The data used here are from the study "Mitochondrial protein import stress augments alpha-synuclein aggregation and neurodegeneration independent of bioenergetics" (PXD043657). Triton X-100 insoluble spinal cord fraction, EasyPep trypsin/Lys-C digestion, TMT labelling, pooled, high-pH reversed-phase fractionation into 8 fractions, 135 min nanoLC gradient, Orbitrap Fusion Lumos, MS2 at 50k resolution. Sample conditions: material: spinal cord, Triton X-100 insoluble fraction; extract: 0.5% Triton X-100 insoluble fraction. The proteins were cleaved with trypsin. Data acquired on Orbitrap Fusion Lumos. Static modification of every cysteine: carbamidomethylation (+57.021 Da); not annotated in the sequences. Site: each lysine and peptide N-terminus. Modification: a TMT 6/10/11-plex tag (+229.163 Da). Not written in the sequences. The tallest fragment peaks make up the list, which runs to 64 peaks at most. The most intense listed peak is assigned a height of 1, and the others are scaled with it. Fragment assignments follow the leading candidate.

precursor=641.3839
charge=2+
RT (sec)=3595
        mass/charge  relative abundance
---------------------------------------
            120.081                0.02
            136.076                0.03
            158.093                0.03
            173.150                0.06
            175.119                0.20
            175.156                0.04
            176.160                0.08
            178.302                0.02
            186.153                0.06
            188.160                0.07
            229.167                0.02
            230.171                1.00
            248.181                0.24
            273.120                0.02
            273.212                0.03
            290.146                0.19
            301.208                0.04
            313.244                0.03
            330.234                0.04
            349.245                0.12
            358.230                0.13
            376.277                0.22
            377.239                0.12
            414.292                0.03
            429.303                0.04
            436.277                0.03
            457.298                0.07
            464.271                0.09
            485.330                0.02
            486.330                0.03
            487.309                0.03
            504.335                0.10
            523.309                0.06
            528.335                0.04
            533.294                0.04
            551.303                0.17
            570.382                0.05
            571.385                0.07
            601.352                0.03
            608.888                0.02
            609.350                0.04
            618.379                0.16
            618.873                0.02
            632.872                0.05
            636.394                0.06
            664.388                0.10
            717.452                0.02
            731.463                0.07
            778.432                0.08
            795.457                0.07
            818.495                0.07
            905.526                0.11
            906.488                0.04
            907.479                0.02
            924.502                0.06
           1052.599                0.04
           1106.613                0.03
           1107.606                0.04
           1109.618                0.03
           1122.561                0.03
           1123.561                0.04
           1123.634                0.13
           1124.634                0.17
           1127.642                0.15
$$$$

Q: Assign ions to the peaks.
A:
- y1 +K, 376.277
- y2 +Q, 504.335
- y3 +N, 618.379
- y4 +L, 731.463
- y5 +S, 818.495
- y6 +S, 905.526
- b1 +F, 377.239
- b2 +S, 464.271
- b3 +S, 551.303
- b4 +L, 664.388
- b5 +N, 778.432
- b6 +Q, 906.488
- y2-NH3, 487.309
- y3-NH3, 601.352
- b3-H2O, 533.294
- a1, 349.245
- a2, 436.277
- a3, 523.309
- a4, 636.394
- prec-NH3²⁺, 632.872
- Imm-F, 120.081
- tag ion, 230.171

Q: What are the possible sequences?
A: FSSLNQK, very high